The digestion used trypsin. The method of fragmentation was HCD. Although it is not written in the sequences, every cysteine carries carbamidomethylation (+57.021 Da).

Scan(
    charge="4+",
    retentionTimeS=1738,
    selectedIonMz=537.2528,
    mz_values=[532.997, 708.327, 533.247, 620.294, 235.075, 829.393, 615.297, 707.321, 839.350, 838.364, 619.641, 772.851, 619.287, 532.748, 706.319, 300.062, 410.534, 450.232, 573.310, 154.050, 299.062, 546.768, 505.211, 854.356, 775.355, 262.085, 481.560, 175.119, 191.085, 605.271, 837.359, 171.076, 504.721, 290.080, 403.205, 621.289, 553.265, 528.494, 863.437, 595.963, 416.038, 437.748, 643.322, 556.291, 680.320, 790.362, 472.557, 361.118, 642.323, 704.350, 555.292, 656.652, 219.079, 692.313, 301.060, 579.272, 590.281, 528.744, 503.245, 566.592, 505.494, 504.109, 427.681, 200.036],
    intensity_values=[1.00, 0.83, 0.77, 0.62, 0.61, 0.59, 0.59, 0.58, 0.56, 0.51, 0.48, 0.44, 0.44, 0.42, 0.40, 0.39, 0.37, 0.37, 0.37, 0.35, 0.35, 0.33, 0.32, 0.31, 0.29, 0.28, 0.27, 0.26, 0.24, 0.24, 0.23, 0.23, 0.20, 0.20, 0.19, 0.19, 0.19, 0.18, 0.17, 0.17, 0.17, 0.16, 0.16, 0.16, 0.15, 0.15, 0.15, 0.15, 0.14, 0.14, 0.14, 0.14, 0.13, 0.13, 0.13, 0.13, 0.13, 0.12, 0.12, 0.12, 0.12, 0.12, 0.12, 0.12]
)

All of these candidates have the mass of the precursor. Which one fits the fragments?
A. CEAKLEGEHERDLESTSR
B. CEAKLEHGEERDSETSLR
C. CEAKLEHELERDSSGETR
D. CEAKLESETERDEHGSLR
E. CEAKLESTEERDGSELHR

CEAKLEGEHERDLESTSR (A). Matched ions (b and y): 15 for A, 11 for B, 12 for C, 10 for D and 10 for E.

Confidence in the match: almost certain, 99%
Fragment annotation: {"precursor-NH3++++": 533.00, "y12++": 708.33, "precursor-NH3++++ M+1": 533.25, "y14++": 829.39, "y10++": 615.30, "y16+++": 619.64, "y13++": 772.85, "precursor-H2O++++": 532.75, "y10+++": 410.53, "y4": 450.23, "y9++": 546.77, "b13-H2O++": 775.36, "a2": 262.09, "y1": 175.12, "b2": 290.08, "y14+++": 553.27, "y15+++": 595.96, "y7-NH3": 790.36, "y12+++": 472.56, "b3": 361.12, "y5": 579.27}